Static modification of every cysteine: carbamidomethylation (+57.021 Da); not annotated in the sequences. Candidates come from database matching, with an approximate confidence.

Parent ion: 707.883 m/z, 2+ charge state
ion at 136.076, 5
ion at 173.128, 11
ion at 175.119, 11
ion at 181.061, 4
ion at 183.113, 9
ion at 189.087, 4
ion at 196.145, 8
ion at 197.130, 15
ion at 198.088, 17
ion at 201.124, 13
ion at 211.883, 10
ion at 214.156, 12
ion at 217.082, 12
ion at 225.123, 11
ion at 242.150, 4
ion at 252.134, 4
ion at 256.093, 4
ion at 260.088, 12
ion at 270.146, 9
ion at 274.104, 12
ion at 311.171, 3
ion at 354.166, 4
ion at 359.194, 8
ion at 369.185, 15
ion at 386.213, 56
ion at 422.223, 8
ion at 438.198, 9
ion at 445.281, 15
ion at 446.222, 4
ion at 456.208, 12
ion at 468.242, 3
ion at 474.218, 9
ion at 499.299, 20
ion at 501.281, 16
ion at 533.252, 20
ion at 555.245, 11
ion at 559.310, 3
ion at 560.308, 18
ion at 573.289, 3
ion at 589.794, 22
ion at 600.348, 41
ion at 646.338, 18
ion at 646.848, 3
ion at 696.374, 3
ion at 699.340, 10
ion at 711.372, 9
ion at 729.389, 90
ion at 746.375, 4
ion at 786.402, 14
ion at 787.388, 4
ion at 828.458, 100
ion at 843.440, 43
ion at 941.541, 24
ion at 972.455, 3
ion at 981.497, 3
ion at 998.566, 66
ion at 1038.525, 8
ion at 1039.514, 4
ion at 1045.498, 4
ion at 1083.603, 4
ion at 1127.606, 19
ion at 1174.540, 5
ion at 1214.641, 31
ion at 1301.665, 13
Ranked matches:
* LSSEGLVETLPNR (almost certain)
Modifications: none
Elemental formula: C60H103N17O22
Intensity explained: 61%
Cleavages seen: 11 of 12
Taxon: Brucella abortus
Precursor neutral mass: 1413.751 Da
Order not shown by the fragments: P11-N12
Peaks accounted for:
ion at 136.076, 5 [unassigned]
ion at 173.128, 11 [a(2)+]
ion at 175.119, 11 [y(1)+]
ion at 181.061, 4 [unassigned]
ion at 183.113, 9 [b(2)-H2O+]
ion at 189.087, 4 [internal SE-CO]
ion at 196.145, 8 [unassigned]
ion at 197.130, 15 [unassigned]
ion at 198.088, 17 [unassigned]
ion at 201.124, 13 [b(2)+]
ion at 211.883, 10 [unassigned]
ion at 214.156, 12 [unassigned]
ion at 217.082, 12 [internal SE]
ion at 225.123, 11 [unassigned]
ion at 242.150, 4 [unassigned]
ion at 252.134, 4 [unassigned]
ion at 256.093, 4 [internal SEG-H2O]
ion at 260.088, 12 [unassigned]
ion at 270.146, 9 [b(3)-H2O+]
ion at 274.104, 12 [internal SEG]
ion at 311.171, 3 [unassigned]
ion at 354.166, 4 [unassigned]
ion at 359.194, 8 [unassigned]
ion at 369.185, 15 [y(3)-NH3+]
ion at 386.213, 56 [y(3)+]
ion at 422.223, 8 [unassigned]
ion at 438.198, 9 [unassigned]
ion at 445.281, 15 [unassigned]
ion at 446.222, 4 [a(5)+]
ion at 456.208, 12 [b(5)-H2O+]
ion at 468.242, 3 [unassigned]
ion at 474.218, 9 [b(5)+]
ion at 499.299, 20 [y(4)+]
ion at 501.281, 16 [unassigned]
ion at 533.252, 20 [unassigned]
ion at 555.245, 11 [unassigned]
ion at 559.310, 3 [unassigned]
ion at 560.308, 18 [unassigned]
ion at 573.289, 3 [unassigned]
ion at 589.794, 22 [unassigned]
ion at 600.348, 41 [y(5)+]
ion at 646.338, 18 [unassigned]
ion at 646.848, 3 [unassigned]
ion at 696.374, 3 [unassigned]
ion at 699.340, 10 [unassigned]
ion at 711.372, 9 [y(6)-H2O+]
ion at 729.389, 90 [y(6)+]
ion at 746.375, 4 [unassigned]
ion at 786.402, 14 [unassigned]
ion at 787.388, 4 [unassigned]
ion at 828.458, 100 [y(7)+]
ion at 843.440, 43 [unassigned]
ion at 941.541, 24 [y(8)+]
ion at 972.455, 3 [unassigned]
ion at 981.497, 3 [unassigned]
ion at 998.566, 66 [y(9)+]
ion at 1038.525, 8 [unassigned]
ion at 1039.514, 4 [unassigned]
ion at 1045.498, 4 [unassigned]
ion at 1083.603, 4 [unassigned]
ion at 1127.606, 19 [y(10)+]
ion at 1174.540, 5 [unassigned]
ion at 1214.641, 31 [y(11)+]
ion at 1301.665, 13 [y(12)+]

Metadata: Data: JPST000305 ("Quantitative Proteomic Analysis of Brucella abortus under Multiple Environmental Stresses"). Taxon: Brucella abortus. Sample conditions: strain: 104-M; material: cells. Digest: trypsin. The mass spectrometer used for acquisition was Q Exactive.